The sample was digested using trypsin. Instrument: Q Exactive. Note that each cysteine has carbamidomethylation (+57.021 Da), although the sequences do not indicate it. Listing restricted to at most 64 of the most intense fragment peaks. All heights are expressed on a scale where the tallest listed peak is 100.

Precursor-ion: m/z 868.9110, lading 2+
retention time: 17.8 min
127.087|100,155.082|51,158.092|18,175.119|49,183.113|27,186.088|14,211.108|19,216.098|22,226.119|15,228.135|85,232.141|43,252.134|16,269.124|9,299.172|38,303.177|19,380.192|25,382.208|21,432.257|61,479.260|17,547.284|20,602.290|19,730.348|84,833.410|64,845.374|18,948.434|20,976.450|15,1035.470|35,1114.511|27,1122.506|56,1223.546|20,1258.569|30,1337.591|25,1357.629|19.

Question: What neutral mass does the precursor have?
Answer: It comes to 1735.807 Da, via (m/z − 1.00728) × 2.

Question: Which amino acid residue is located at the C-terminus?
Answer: It is arginine (R).

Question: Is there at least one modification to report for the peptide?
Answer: None to report.

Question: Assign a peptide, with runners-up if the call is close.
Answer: LNATNTSSDGTQDSIGR (confidence 99%)

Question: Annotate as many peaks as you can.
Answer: {"175.119": "y1 +R", "232.141": "y2 +G", "432.257": "y4 +SI", "547.284": "y5 +D", "833.410": "y8 +GTQ", "948.434": "y9 +D", "1035.470": "y10 +S", "1122.506": "y11 +S", "1223.546": "y12 +T", "1337.591": "y13 +N", "228.135": "b2 +LN", "299.172": "b3 +A", "158.092": "y1-NH3", "211.108": "b2-NH3", "382.208": "b4-H2O", "186.088": "int NA", "216.098": "int TN"}

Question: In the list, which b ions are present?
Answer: b2 and b3.

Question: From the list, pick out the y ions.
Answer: y1, y2, y4, y5, y8, y9, y10, y11, y12 and y13.

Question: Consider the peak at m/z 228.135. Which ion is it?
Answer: At m/z 228.135: b2, corresponding to the first 2 residues (LN), charge 1+.

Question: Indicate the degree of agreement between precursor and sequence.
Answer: Expected m/z 868.9059; deviation +5.8 ppm.